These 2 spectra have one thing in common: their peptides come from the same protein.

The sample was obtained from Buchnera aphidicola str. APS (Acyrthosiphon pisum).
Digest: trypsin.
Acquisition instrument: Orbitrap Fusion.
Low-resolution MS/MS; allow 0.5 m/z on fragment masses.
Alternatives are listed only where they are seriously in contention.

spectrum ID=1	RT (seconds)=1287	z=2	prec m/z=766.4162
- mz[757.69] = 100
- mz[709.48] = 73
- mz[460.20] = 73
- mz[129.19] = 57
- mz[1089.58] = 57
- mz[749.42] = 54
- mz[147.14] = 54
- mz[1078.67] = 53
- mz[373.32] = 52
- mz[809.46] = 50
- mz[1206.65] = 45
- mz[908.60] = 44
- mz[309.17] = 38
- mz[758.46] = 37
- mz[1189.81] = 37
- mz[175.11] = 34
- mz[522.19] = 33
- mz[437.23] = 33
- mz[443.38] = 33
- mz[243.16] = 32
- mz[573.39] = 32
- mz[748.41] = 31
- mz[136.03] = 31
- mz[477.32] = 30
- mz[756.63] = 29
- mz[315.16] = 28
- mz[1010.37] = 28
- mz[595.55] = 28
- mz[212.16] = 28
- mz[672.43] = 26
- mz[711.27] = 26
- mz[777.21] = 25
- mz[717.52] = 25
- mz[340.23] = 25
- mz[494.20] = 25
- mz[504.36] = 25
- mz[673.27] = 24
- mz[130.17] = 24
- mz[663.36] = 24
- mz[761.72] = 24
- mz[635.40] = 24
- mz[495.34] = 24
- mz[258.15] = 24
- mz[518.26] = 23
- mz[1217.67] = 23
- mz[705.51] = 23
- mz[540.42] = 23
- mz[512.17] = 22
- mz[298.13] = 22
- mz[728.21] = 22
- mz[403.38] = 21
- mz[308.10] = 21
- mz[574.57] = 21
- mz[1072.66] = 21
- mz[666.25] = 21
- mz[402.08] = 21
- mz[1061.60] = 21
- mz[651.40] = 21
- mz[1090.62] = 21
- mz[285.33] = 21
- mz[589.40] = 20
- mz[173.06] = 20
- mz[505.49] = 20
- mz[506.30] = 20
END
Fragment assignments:
- y1 +K, 147.14
- y3 +PE, 373.32
- y4 +S, 460.20
- y5 +I, 573.39
- y6 +V, 672.43
- y7 +H, 809.46
- y8 +V, 908.60
- y10 +GI, 1078.67
- y11 +Q, 1206.65
- y13^2+ +PN, 709.48
- b2 +NP, 212.16
- b10, 1072.66
- y1-H2O, 129.19
- y2-H2O, 258.15
- y10-NH3, 1061.60
- b3-H2O, 308.10
- b3-NH3, 309.17
- b4-NH3, 437.23
- b5-NH3, 494.20
- a3, 298.13
- precursor-H2O^2+, 757.69
Putative IDs:
- NPNQGIVHVISPEK, 0.99

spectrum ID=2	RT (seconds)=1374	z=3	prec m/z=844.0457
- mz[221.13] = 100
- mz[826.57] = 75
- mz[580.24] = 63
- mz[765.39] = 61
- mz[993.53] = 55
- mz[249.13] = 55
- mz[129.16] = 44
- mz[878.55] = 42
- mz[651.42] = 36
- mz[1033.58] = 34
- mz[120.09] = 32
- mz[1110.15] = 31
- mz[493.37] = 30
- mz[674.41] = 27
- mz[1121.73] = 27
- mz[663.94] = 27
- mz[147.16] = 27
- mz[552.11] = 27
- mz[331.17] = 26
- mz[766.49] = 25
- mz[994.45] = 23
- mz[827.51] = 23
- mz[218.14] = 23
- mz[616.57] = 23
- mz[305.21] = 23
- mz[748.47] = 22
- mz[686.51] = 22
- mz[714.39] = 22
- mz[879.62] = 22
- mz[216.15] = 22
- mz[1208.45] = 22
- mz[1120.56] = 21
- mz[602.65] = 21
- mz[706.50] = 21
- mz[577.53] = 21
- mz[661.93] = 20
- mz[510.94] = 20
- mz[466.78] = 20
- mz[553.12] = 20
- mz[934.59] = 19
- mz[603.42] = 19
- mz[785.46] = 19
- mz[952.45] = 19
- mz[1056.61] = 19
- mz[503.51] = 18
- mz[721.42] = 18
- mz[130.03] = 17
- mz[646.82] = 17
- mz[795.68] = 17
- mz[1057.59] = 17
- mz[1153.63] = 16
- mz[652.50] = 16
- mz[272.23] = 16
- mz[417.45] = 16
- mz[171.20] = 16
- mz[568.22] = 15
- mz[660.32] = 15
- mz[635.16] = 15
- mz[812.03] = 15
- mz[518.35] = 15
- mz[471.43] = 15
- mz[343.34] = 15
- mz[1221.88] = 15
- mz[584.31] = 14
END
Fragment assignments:
- y1 +K, 147.16
- y2 +A, 218.14
- y5 +GSM, 493.37
- y6 +S, 580.24
- y7 +A, 651.42
- y8 +N, 765.39
- y9 +I, 878.55
- y10 +D, 993.53
- y11 +Q, 1121.73
- y12 +S, 1208.45
- b2 +TF, 249.13
- b5 +ATM[Oxidation], 568.22
- b8 +DHN, 934.59
- b9 +V, 1033.58
- b10 +S, 1120.56
- b12^2+ +TT, 661.93
- b15^2+ +SQD, 826.57
- y1-H2O, 129.16
- y3-H2O, 331.17
- y8-NH3, 748.47
- a2, 221.13
- Imm-F, 120.09
- y7 13C, 652.50
- y8 13C, 766.49
- y9 13C, 879.62
- y10 13C, 994.45
Putative IDs:
- TFATM[Oxidation]DHNVSTTSQDINASGSMAK, 0.99

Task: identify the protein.
3-isopropylmalate dehydratase large subunit (leuC, P56934).

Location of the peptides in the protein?
TFATMDHNVSTTSQDINASGSMAK (57-80), NPNQGIVHVISPEK (102-115).

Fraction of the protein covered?
The coverage comes to 38 of 471 residues, or 8%.